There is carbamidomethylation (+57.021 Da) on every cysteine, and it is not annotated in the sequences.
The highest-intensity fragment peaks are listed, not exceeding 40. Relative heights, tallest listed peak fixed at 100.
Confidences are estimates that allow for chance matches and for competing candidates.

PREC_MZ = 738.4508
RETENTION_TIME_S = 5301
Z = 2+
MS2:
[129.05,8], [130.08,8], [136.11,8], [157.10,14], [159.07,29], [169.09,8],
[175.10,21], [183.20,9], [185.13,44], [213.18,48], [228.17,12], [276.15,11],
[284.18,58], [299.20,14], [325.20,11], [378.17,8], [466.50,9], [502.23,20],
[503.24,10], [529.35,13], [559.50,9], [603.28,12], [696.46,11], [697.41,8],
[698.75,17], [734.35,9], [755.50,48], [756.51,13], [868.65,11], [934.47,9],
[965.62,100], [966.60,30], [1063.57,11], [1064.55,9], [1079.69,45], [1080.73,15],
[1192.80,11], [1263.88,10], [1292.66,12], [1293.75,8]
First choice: VIAINPLPEAGLIR
Match probability: 0.99
Modifications: none | Monoisotopic mass: 1474.8871 Da | Precursor mass error: -0.1 ppm | Matched intensity: 65% | Observed mass: 1474.887 Da
Interpreted peaks: 157.10 is y1-H2O | 175.10 is y1 | 185.13 is a2 | 213.18 is b2 | 284.18 is b3 | 378.17 is y7++ | 529.35 is y5 | 755.50 is y7 | 756.51 is y7 isotope | 868.65 is y8 | 965.62 is y9 | 966.60 is y9 isotope | 1079.69 is y10 | 1080.73 is y10 isotope | 1192.80 is y11 | 1263.88 is y12

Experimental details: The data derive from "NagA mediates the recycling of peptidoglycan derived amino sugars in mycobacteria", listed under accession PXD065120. The sample was sourced from Mycolicibacterium smegmatis. Sample details: material: whole cells; medium: Middlebrook 7H9; time: mid-exponential phase (OD600 0.8); genotype: wild type. Proteins were digested with trypsin. Mass spectrometer used: Orbitrap Fusion. Low-resolution MS/MS; allow 0.5 m/z on fragment masses.